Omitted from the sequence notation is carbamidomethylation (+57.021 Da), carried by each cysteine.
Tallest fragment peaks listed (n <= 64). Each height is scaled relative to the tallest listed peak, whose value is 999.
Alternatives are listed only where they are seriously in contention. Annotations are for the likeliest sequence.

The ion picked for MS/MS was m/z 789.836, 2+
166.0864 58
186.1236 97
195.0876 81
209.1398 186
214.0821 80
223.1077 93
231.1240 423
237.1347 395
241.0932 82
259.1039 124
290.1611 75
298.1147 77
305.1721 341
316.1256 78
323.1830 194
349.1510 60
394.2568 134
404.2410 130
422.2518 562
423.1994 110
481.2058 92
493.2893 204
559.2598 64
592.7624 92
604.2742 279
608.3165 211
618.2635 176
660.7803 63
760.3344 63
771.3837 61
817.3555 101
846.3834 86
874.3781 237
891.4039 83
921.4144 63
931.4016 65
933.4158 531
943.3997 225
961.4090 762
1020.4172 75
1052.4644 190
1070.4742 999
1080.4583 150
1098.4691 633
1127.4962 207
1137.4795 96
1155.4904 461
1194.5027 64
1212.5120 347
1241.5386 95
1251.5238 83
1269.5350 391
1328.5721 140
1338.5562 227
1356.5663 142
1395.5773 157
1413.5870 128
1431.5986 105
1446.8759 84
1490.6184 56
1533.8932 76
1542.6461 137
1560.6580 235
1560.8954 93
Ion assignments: 166.0864 y1+, 195.0876 int HG, 223.1077 y2+, 241.0932 b4-H2O+, 259.1039 b4+, 298.1147 b5-H2O+, 316.1256 b5+, 349.1510 y4-H2O+, 481.2058 y6+, 559.2598 b7+, 618.2635 y7+, 760.3344 b10+, 817.3555 b11+, 846.3834 a12+, 874.3781 b12+, 933.4158 a13+, 943.3997 b13-H2O+, 961.4090 b13+, 1020.4172 y13+, 1070.4742 a14+, 1080.4583 b14-H2O+, 1098.4691 b14+, 1127.4962 a15+, 1137.4795 b15-H2O+, 1155.4904 b15+, 1194.5027 b16-H2O+, 1212.5120 b16+, 1241.5386 a17+, 1251.5238 b17-H2O+, 1269.5350 b17+, 1328.5721 a18+, 1338.5562 b18-H2O+, 1356.5663 b18+, 1395.5773 b19-H2O+, 1413.5870 b19+
Hits:
1) GGGSGSRGGSGGSHGGGSGF (0.99)
Modifications: none | Chemical formula: C60H91N25O26 | Theoretical neutral mass: 1577.6567 Da | Backbone bonds with an ion: 13 of 19 | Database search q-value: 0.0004 | Source protein: Keratin, type I cytoskeletal 9 (KRT9, P35527) | Measured neutral mass: 1577.657 Da | Order not shown by the fragments: G1-S4, S6-R7, G8-S10

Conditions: Species sampled: Caenorhabditis elegans. Conditions of this sample: strain: syp-4::ha(ie29); gfp::cosa-1(meIs8); genotype: HA-tagged SYP-4, GFP-tagged COSA-1; material: meiotic nuclei from germline; time: young adult (48 hours after L1); medium: peptone-enriched nematode growth medium with E. coli OP50; treatment: bait: anti-HA antibody (SYP-4::HA); extract: anti-HA immunoprecipitation, in-gel digestion. Protease: chymotrypsin.